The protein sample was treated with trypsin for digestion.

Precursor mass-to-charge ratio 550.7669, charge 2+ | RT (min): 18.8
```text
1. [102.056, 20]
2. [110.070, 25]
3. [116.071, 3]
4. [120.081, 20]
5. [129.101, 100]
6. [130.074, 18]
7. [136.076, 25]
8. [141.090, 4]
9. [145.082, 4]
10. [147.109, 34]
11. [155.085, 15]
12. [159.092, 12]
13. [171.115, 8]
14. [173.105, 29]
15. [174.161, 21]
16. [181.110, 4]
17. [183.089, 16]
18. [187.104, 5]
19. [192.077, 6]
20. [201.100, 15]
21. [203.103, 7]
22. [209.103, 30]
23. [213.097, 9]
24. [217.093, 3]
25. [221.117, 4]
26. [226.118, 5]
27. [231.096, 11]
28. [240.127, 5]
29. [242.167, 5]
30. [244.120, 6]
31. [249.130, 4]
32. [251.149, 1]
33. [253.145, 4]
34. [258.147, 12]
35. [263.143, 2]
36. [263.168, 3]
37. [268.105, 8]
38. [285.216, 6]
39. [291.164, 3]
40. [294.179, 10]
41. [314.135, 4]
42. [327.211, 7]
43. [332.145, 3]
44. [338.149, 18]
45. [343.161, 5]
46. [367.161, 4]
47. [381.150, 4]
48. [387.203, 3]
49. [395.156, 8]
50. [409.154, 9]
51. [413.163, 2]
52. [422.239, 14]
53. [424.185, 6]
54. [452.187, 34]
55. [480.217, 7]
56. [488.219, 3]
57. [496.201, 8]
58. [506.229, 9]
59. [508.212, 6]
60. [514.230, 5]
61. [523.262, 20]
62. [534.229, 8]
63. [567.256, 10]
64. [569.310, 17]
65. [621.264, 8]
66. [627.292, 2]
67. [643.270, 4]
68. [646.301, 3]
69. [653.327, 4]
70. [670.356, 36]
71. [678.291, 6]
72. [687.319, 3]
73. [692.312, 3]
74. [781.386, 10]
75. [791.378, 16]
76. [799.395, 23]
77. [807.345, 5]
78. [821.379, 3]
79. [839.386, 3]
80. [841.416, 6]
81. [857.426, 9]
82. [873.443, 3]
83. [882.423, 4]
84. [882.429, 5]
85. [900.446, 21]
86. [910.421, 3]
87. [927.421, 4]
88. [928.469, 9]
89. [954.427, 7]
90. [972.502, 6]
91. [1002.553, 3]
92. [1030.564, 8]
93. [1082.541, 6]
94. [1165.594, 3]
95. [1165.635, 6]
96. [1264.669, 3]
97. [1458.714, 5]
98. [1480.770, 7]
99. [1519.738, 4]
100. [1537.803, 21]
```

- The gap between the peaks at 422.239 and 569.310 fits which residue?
  The match is phenylalanine (F): gap 147.071, residue mass 147.068.

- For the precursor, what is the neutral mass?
  Neutral mass: 1099.519 Da; formula: (m/z − 1.00728) × 2.

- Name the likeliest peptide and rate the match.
  EATETFFQK (prob. 99%)

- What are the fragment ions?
  y3 = 422.239, y4 = 569.310, y5 = 670.356, y6 = 799.395, y7 = 900.446, b8 = 954.427, y1-H2O = 129.101, y2-NH3 = 258.147, y5-NH3 = 653.327, y6-H2O = 781.386, y7-H2O = 882.429, b4-H2O = 413.163, a1 = 102.056, immonium F = 120.081

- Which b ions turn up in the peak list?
  b8.